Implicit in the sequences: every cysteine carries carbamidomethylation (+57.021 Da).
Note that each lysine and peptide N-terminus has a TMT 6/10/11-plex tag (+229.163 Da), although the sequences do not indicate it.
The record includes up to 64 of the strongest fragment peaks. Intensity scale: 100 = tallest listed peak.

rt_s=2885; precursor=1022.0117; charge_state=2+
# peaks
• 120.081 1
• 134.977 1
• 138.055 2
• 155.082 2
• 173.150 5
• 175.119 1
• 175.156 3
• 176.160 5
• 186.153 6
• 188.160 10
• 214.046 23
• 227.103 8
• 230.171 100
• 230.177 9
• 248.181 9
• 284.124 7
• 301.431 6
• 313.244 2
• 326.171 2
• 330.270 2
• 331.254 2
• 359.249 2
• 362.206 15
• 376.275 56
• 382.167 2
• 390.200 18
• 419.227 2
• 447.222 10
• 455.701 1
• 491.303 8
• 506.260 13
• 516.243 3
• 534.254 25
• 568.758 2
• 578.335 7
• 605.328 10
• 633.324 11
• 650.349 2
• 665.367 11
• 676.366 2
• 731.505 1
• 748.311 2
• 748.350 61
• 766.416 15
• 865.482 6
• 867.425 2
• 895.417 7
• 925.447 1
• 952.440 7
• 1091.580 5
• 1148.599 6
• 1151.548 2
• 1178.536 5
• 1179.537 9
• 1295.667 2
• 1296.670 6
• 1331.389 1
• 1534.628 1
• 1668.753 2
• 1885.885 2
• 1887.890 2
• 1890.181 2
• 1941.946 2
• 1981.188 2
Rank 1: CGSVDFGPEVTSSDK
Confidence: high, 99%
Mods: only the fixed ones
Monoisotopic mass: 2042.0032 Da
Share of listed intensity explained: 76%
Cleavages seen: 13 of 14
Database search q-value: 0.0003
Precursor neutral mass: 2042.009 Da
Residues whose order the peaks leave open: P8-E9
Fragment ions:
y1	376.275
y2	491.303
y3	578.335
y4	665.367
y5	766.416
y6	865.482
y8	1091.580
y9	1148.599
y10	1295.667
b1	390.200
b2	447.222
b3	534.254
b4	633.324
b5	748.350
b6	895.417
b7	952.440
b9	1178.536
y1-NH3	359.249
b3-H2O	516.243
a1	362.206
a2	419.227
a3	506.260
a4	605.328
a6	867.425
internal GP	155.082
internal PE	227.103
internal GPE	284.124
internal PEV	326.171
imm(F)	120.081
intact tag	230.171

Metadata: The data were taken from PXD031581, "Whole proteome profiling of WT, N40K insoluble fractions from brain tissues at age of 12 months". The sample was obtained from Mus musculus. The sample: run type: fraction series; material: hippocampus; time: 12 months of age; extract: RIPA-insoluble fraction (8 M urea, 2% SDS); tmt mix: wild type and N40K transgenic; fraction: 32. Enzymatic digestion was performed using trypsin. Fragmentation: HCD; instrument: Q Exactive HF.